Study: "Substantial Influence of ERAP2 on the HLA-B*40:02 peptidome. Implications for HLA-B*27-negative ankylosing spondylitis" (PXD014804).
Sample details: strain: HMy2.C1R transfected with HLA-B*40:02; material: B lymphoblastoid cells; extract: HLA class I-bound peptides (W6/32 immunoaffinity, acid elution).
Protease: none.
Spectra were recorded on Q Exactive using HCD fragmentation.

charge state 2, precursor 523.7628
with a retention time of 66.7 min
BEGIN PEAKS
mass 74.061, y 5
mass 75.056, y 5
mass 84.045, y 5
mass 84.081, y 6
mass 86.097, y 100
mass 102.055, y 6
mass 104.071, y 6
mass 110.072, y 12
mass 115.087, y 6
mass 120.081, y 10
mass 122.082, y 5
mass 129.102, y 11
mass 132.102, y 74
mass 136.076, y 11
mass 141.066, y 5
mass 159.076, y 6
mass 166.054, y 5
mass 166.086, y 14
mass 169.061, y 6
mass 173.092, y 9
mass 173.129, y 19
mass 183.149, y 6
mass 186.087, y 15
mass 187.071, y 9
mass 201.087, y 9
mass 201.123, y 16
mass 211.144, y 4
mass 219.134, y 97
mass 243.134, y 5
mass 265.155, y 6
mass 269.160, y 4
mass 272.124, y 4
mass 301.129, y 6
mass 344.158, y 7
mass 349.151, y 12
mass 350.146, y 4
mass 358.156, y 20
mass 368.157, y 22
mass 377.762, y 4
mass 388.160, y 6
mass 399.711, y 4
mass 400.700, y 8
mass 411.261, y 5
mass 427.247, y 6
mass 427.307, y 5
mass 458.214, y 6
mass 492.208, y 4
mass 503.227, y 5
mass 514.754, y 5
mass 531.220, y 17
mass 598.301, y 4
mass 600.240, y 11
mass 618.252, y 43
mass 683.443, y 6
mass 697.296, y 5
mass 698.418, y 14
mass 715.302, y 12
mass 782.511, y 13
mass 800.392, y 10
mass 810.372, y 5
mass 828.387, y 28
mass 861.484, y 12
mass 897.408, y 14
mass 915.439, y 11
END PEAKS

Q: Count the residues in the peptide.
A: A total of 9 residues.

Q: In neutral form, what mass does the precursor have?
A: Mass (neutral) 1045.511 Da, computed as (m/z − 1.00728) × 2.

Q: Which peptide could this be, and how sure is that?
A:
  TEHYSPLSL (prob. 99%)

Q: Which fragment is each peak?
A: a1+ (74.061) | E-H2O immonium (84.045) | L/I immonium (86.097) | E immonium (102.055) | H immonium (110.072) | y1+ (132.102) | Y immonium (136.076) | internal PL-CO (183.149) | y2-H2O+ (201.123) | internal PL (211.144) | y2+ (219.134) | internal HY (301.129) | b6-H2O++ (349.151) | b3-H2O+ (350.146) | b6++ (358.156) | b3+ (368.157) | internal HYS (388.160) | y7-H2O++ (399.711) | y4-H2O+ (411.261) | b8++ (458.214) | a4+ (503.227) | precursor-H2O++ (514.754) | b4+ (531.220) | b5-H2O+ (600.240) | b5+ (618.252) | b6-H2O+ (697.296) | b6+ (715.302) | a7+ (800.392) | b7-H2O+ (810.372) | b7+ (828.387) | b8-H2O+ (897.408)

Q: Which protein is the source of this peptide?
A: Tetratricopeptide repeat protein 13 (TTC13, Q8NBP0), residues 46 to 54.